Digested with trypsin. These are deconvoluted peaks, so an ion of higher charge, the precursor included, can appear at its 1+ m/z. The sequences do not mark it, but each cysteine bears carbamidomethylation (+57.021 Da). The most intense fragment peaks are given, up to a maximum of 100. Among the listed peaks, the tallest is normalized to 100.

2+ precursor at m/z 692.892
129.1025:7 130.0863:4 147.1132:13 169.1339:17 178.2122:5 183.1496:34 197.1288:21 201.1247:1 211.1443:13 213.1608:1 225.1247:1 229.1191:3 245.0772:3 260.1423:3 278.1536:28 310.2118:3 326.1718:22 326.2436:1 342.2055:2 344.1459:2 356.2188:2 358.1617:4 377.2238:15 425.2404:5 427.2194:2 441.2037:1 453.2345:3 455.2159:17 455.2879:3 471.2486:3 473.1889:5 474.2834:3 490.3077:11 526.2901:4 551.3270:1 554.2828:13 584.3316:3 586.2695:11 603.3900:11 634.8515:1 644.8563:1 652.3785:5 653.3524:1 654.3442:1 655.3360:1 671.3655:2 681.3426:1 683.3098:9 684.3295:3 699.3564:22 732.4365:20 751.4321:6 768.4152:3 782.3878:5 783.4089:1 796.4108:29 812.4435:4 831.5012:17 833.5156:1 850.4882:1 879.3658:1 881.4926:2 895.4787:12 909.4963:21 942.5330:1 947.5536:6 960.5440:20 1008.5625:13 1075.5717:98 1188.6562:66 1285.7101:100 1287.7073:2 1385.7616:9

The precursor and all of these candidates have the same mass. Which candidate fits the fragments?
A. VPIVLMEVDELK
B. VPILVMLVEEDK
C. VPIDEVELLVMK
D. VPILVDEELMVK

C
In terms of matched b and y ions, the counts are 6 for A, 6 for B, 19 for C and 10 for D.

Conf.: very strong, 99%
Identified fragments:
129.10,y_1-H2O
130.09,y_1-NH3
147.11,y_1
169.13,a_2
183.15,int PI-CO
197.13,b_2
201.12,int ID-CO
211.14,int PI
213.16,int LV
229.12,int ID
245.08,int DE
260.14,y_2-H2O
278.15,y_2
310.21,b_3
326.17,int PID
326.24,int LLV
342.21,int VEL
344.15,int DEV
356.22,int ELL
358.16,int IDE
377.22,y_3
425.24,b_4
455.22,int PIDE
455.29,int VELL
471.25,int EVEL
473.19,int DEVE
490.31,y_4
526.29,a_5
554.28,b_5
603.39,y_5
634.85,y_11-NH3++
653.35,b_6
732.44,y_6
782.39,b_7
831.50,y_7
895.48,b_8
942.53,y_8-H2O
960.54,y_8
1008.56,b_9
1075.57,y_9
1188.66,y_10
1285.71,y_11